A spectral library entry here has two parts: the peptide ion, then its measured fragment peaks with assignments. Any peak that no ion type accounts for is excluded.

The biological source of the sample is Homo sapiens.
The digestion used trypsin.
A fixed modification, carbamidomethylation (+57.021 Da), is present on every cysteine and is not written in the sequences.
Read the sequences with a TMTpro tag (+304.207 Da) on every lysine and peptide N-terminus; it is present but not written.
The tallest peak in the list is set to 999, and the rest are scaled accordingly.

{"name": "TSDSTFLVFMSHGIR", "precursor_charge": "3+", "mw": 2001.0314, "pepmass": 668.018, "data": [[110.071, 91, "immonium H"], [120.081, 999, "immonium F"], [175.119, 150, "y1"], [195.088, 34, "int HG"], [225.098, 63, "int SH"], [282.120, 43, "int SHG"], [285.162, 41, "y5++"], [305.214, 18, "tag ion"], [308.171, 16, "int HGI"], [345.225, 91, "y3"], [350.680, 17, "y6++"], [356.139, 17, "int MSH"], [406.263, 63, "b1"], [465.257, 39, "y4-NH3"], [475.282, 16, "b2-H2O"], [482.282, 54, "y4"], [493.294, 32, "b2"], [552.288, 16, "y5-NH3"], [569.315, 187, "y5"], [608.321, 207, "b3"], [677.342, 95, "b4-H2O"], [695.353, 108, "b4"], [700.356, 215, "y6"], [768.405, 57, "a5"], [778.389, 320, "b5-H2O"], [796.401, 420, "b5"], [830.399, 38, "y7-NH3"], [847.424, 369, "y7"], [915.476, 67, "a6"], [925.463, 62, "b6-H2O"], [929.467, 32, "y8-NH3"], [943.470, 226, "b6"], [946.492, 268, "y8"], [1056.552, 59, "b7"], [1059.576, 102, "y9"]]}
Certainty: confident, 99%